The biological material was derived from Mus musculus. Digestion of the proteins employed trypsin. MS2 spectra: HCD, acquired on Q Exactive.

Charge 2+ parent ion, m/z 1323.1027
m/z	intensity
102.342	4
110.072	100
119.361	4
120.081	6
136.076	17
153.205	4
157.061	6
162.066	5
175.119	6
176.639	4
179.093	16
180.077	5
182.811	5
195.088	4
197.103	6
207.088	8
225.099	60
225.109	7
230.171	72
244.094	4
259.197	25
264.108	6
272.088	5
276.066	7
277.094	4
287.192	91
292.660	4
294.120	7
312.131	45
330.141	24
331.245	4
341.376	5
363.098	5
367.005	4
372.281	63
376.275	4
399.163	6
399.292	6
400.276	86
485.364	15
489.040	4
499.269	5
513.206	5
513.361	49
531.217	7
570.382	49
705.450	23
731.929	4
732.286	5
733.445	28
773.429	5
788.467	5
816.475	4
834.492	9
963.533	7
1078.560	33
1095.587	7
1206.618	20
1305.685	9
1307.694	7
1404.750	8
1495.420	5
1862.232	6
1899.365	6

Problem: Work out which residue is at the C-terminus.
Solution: Serine, S.

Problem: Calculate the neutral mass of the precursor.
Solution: The calculation (m/z − 1.00728) × 2 returns 2644.191 Da.

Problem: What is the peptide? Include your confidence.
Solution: {"(tmt)-GILGYTEDQVVSC(cam)DFNSNSHSS": "secure"}

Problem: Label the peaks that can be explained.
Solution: 330.14 -> y3 | 531.22 -> y5 | 732.29 -> y7 | 287.19 -> b1 | 400.28 -> b2 | 513.36 -> b3 | 570.38 -> b4 | 733.45 -> b5 | 834.49 -> b6 | 963.53 -> b7 | 1078.56 -> b8 | 1206.62 -> b9 | 1305.69 -> b10 | 1404.75 -> b11 | 312.13 -> y3-H2O | 399.16 -> y4-H2O | 513.21 -> y5-H2O | 816.48 -> b6-H2O | 259.20 -> a1 | 372.28 -> a2 | 485.36 -> a3 | 705.45 -> a5 | 197.10 -> internal SH-CO | 207.09 -> internal SH-H2O | 225.10 -> internal SH | 244.09 -> internal DQ | 276.07 -> internal C(cam)D | 363.10 -> internal SC(cam)D | 110.07 -> imm(H) | 120.08 -> imm(F) | 136.08 -> imm(Y) | 230.17 -> whole tag

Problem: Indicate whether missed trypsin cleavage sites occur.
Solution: Missed cleavages: none.

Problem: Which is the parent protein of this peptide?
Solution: Glyceraldehyde-3-phosphate dehydrogenase (Gapdh, P16858), residues 270 to 291 (shared; other genes: 3).

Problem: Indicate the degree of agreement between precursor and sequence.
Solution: We calculate m/z 1323.1030, so the error is -0.2 ppm.